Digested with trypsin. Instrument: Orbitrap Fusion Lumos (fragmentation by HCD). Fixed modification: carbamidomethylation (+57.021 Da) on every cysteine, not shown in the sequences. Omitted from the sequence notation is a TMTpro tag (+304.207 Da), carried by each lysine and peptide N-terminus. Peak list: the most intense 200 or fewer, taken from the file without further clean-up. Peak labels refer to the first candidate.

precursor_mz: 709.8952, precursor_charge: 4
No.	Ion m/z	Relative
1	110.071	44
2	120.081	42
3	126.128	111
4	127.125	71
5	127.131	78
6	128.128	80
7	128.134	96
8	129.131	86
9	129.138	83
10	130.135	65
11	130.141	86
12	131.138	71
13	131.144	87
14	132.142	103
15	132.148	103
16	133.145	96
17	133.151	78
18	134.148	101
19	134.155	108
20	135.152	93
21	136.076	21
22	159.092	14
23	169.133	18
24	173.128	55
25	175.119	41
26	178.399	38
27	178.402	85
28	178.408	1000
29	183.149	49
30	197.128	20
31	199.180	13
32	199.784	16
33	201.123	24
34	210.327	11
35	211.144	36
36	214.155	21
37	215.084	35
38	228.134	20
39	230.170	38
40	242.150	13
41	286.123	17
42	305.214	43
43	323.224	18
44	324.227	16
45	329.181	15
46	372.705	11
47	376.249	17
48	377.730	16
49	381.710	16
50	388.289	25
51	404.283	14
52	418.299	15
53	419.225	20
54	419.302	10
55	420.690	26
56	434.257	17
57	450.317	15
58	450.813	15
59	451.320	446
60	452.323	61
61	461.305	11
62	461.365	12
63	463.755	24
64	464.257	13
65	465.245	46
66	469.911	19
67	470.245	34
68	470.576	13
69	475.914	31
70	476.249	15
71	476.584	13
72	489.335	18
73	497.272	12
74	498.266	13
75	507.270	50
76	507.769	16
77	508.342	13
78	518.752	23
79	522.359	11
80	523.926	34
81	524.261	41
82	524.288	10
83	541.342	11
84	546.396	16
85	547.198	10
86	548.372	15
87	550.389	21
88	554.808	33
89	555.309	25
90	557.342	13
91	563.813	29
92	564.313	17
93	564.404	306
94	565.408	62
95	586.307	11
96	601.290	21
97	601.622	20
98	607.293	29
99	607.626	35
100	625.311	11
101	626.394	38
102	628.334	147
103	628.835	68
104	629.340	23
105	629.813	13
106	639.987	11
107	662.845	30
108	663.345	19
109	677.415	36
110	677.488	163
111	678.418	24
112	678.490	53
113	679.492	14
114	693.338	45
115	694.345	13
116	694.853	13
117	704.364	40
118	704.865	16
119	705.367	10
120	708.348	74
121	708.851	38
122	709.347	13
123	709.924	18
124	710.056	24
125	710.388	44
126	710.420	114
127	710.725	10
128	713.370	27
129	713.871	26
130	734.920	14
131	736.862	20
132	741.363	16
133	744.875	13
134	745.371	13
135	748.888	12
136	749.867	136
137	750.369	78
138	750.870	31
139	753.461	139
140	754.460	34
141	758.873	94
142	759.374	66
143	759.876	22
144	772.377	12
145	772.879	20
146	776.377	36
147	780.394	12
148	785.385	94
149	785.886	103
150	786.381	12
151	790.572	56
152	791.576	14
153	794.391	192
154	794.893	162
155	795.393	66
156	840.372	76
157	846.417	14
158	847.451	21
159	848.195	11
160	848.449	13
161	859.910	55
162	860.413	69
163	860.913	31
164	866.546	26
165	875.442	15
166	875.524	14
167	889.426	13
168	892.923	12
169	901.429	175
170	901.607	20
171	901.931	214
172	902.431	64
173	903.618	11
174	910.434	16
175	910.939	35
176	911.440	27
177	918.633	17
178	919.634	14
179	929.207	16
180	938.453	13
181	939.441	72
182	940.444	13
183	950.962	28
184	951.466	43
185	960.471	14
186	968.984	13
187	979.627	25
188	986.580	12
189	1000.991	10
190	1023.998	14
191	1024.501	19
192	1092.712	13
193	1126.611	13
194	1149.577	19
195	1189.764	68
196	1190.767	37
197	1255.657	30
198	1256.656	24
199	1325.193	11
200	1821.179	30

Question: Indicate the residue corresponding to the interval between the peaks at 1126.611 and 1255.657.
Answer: The residue matching the gap of 129.046 is glutamate (E), residue mass 129.043.

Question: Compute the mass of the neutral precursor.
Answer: Evaluating 4 × (m/z − 1.00728) gives 2835.552 Da.

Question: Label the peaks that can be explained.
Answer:
* 451.320 = y1
* 564.404 = y2
* 677.488 = y3
* 790.572 = y4
* 918.633 = y5
* 376.249 = b1
* 489.335 = b2
* 626.394 = b3
* 377.730 = b4++
* 463.755 = b6++
* 507.270 = b7++
* 1126.611 = b8
* 563.813 = b8++
* 1255.657 = b9
* 628.334 = b9++
* 758.873 = b11++
* 794.391 = b12++
* 859.910 = b13++
* 910.434 = b14++
* 1023.998 = b16++
* 546.396 = y2-H2O
* 901.607 = y5-NH3
* 498.266 = b7-H2O++
* 554.808 = b8-H2O++
* 749.867 = b11-H2O++
* 785.385 = b12-H2O++
* 901.429 = b14-H2O++
* 950.962 = b15-H2O++
* 173.128 = int. SL-CO
* 201.123 = int. SL
* 214.155 = int. QI-CO
* 228.134 = int. VQ
* 242.150 = int. QI
* 329.181 = int. TVQ
* 110.071 = imm H
* 305.214 = intact tag
* 126.128 = reporter
* 127.125 = reporter
* 127.131 = reporter
* 128.128 = reporter
* 128.134 = reporter
* 129.131 = reporter
* 129.138 = reporter
* 130.135 = reporter
* 130.141 = reporter
* 131.138 = reporter
* 131.144 = reporter
* 132.142 = reporter
* 132.148 = reporter
* 133.145 = reporter
* 133.151 = reporter
* 134.148 = reporter
* 134.155 = reporter
* 135.152 = reporter
* 452.323 = y1 isotope
* 464.257 = b6++ isotope
* 507.769 = b7++ isotope
* 555.309 = b8-H2O++ isotope
* 564.313 = b8++ isotope
* 565.408 = y2 isotope
* 628.835 = b9++ isotope
* 629.340 = b9++ 2nd isotope
* 678.490 = y3 isotope
* 679.492 = y3 2nd isotope
* 750.369 = b11-H2O++ isotope
* 750.870 = b11-H2O++ 2nd isotope
* 759.374 = b11++ isotope
* 759.876 = b11++ 2nd isotope
* 785.886 = b12-H2O++ isotope
* 786.381 = b12-H2O++ 2nd isotope
* 791.576 = y4 isotope
* 794.893 = b12++ isotope
* 795.393 = b12++ 2nd isotope
* 860.413 = b13++ isotope
* 860.913 = b13++ 2nd isotope
* 901.931 = b14-H2O++ isotope
* 902.431 = b14-H2O++ 2nd isotope
* 919.634 = y5 isotope
* 951.466 = b15-H2O++ isotope
* 1024.501 = b16++ isotope
* 1256.656 = b9 isotope

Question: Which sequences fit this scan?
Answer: ALHQGDSLECTAMTVQILLK
Est. probability: 99%
Lower-ranked matches: none in contention